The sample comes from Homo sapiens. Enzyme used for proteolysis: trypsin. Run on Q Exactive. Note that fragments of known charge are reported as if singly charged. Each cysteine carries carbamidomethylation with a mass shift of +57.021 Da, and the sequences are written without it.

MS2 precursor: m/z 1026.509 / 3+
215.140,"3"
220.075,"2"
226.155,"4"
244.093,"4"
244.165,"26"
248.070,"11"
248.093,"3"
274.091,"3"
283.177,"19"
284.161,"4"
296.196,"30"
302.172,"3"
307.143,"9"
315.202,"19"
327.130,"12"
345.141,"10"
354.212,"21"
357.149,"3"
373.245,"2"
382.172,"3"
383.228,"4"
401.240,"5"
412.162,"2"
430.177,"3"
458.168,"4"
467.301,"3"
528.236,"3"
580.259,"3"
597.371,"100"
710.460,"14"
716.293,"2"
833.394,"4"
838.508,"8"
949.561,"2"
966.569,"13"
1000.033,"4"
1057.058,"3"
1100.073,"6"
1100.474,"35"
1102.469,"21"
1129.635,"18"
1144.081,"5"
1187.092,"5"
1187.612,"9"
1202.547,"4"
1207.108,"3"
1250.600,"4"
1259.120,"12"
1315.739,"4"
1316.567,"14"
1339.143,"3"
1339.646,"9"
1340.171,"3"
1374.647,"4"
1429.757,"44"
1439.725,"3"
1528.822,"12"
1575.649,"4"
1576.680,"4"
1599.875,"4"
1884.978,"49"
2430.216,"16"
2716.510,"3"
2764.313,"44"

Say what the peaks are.
y2 +PK 244.165 | y3 +A 315.202 | y6 +PGK 597.371 | y7 +L 710.460 | y8 +Q 838.508 | y9 +Q 966.569 | y10 +Y 1129.635 | y12 +NW 1429.757 | y13 +V 1528.822 | y14 +A 1599.875 | y17 +GNN 1884.978 | y20++ +SNI 1100.073 | y22++ +SS 1187.092 | y23 +G 2430.216 | y24++ +S 1259.120 | y25++ +C 1339.143 | y26 +S 2764.313 | b4 401.240 | y2-H2O 226.155 | y23-NH3++ 1207.108 | y24-NH3++ 1250.600 | b3-H2O 296.196 | b4-H2O 383.228 | a4 373.245 | int(TI) 215.140 | int(SC-CO) 220.075 | int(SC) 248.070 | int(PGK) 283.177 | int(TIS-H2O) 284.161 | int(TIS) 302.172 | int(PGKA) 354.212 | int(GNNA) 357.149 | y25++ isotope 1339.646

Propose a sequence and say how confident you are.
VTISCSGSSSNIGNNAVNWYQQLPGKAPK
How sure: firm
Other possibilities: none in contention

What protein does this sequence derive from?
Immunoglobulin lambda variable 1-36 (IGLV1-36, A0A0B4J1U3), residues 37 to 65.

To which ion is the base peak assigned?
The peak at m/z 597.371 comes from y6, that is, the last 6 residues (PGKAPK), charge 1+.